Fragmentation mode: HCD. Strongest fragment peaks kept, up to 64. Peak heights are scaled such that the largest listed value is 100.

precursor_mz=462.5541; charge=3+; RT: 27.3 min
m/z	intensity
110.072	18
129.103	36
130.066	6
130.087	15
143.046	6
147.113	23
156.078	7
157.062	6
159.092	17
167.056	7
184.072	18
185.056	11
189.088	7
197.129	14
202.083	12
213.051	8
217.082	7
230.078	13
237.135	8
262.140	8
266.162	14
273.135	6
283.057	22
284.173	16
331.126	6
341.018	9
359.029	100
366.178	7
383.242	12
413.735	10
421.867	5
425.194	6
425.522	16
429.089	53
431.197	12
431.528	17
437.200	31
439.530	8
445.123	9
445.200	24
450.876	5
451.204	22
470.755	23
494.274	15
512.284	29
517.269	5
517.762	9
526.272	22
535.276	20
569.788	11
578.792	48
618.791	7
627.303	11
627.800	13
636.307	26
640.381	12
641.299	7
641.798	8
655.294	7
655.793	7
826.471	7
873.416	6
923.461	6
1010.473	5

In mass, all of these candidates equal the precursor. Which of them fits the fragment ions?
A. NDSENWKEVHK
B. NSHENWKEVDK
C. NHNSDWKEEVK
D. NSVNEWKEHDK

Final answer: A, NDSENWKEVHK.

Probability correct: 0.99
Ions assigned: 110.072 = Imm-H; 129.103 = y1-H2O; 130.087 = y1-NH3; 147.113 = y1; 159.092 = Imm-W; 189.088 = int(SE-CO); 202.083 = a2; 213.051 = b2-NH3; 217.082 = int(SE); 230.078 = b2; 237.135 = int(VH); 266.162 = y2-H2O; 284.173 = y2; 331.126 = int(SEN); 366.178 = int(EVH); 383.242 = y3; 413.735 = y6^2; 470.755 = y7^2; 494.274 = y4-H2O; 512.284 = y4; 526.272 = y8-H2O^2; 535.276 = y8^2; 569.788 = y9-H2O^2; 578.792 = y9^2; 627.303 = y10-H2O^2; 627.800 = y10-H2O^2 M+1; 636.307 = y10^2; 640.381 = y5